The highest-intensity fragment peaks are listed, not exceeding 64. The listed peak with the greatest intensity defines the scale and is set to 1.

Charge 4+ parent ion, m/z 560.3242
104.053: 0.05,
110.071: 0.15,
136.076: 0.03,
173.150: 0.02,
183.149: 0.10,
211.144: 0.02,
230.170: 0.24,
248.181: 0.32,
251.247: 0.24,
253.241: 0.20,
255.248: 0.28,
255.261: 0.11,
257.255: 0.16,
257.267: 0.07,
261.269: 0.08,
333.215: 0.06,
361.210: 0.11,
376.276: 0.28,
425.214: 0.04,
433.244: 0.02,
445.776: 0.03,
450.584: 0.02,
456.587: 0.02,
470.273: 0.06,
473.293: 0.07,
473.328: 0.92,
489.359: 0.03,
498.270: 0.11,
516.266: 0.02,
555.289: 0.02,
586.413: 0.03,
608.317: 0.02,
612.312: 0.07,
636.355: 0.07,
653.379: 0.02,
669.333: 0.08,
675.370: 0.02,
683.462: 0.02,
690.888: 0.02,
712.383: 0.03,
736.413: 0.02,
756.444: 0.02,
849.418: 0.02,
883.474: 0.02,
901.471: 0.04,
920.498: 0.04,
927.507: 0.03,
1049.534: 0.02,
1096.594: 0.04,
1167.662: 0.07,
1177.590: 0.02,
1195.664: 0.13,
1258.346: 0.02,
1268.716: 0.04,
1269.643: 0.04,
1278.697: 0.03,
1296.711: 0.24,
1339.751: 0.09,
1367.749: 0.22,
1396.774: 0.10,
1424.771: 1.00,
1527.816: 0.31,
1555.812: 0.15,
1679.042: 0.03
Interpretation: [+229.1629]-SGVYQHVTGGVLGGHAIK[+229.1629]
Conf.: 0.90
Modified residues: a TMT 6/10/11-plex tag on the N-terminus and a TMT 6/10/11-plex tag on K18; Chemical formula: C95[13C]8H166N26[15N]2O27; Precursor error: -0.4 ppm; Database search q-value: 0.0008; From protein: Cathepsin B (A0A3Q2EKC1); Measured neutral mass: 2237.268 Da
Annotation: 376.276 is y1, 489.359 is y2, 473.293 is b3, 636.355 is b4, 901.471 is b6, 608.317 is b10++, 110.071 is H immonium, 136.076 is Y immonium, 230.170 is intact tag

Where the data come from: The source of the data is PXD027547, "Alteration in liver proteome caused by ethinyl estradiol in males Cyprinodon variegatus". The sample derives from Cyprinodon variegatus. The sample: run type: fraction series; material: liver; sex: male; TMT mix: 5 ethinyl estradiol 100 ng/L pools and 5 solvent control (DMSO) pools; time: 7 days exposure. Digestion was done with trypsin. The peptides were measured on LTQ Orbitrap Elite.